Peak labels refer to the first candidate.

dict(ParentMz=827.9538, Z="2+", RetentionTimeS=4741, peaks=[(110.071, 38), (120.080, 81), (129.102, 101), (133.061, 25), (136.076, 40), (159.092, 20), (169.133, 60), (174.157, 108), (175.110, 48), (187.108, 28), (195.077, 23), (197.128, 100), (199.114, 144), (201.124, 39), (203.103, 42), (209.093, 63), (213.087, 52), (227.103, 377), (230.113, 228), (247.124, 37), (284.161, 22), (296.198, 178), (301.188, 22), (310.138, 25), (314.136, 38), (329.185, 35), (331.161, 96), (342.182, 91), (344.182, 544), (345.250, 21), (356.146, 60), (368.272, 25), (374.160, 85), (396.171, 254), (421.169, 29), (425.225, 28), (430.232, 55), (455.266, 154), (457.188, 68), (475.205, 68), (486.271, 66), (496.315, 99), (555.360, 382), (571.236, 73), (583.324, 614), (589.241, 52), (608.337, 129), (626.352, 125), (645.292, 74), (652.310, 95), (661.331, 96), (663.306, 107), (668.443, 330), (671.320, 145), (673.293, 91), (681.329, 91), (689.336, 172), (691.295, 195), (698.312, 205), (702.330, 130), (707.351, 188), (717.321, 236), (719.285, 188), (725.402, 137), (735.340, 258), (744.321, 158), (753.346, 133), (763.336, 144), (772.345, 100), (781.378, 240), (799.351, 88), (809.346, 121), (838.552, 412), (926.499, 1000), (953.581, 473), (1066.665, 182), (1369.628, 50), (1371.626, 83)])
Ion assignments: 953.581 (y9), 838.552 (y8), 555.360 (y5), 227.103 (b2-H2O), 668.443 (y6), 1066.665 (y10), 702.330 (b6), 799.351 (b7-H2O), 374.160 (b3), 571.236 (b5-H2O), 457.188 (b4-H2O), 475.205 (b4), 356.146 (b3-H2O), 589.241 (b5), 329.185 (int. TNL)
Candidate sequences:
  (+42.01)-TTETNLDGILPLVAR (0.99)
Mods: acetylation on the N-terminus; Chemical formula: C72H123N19O25; Monoisotopic mass: 1653.8938 Da; Precursor error: -0.4 ppm; Bonds covered: 7 of 14; Neutral mass: 1653.893 Da; Order not fixed by the main ion series: T1-E3, G8-I9, P11-R15

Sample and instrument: Digestion protease: trypsin.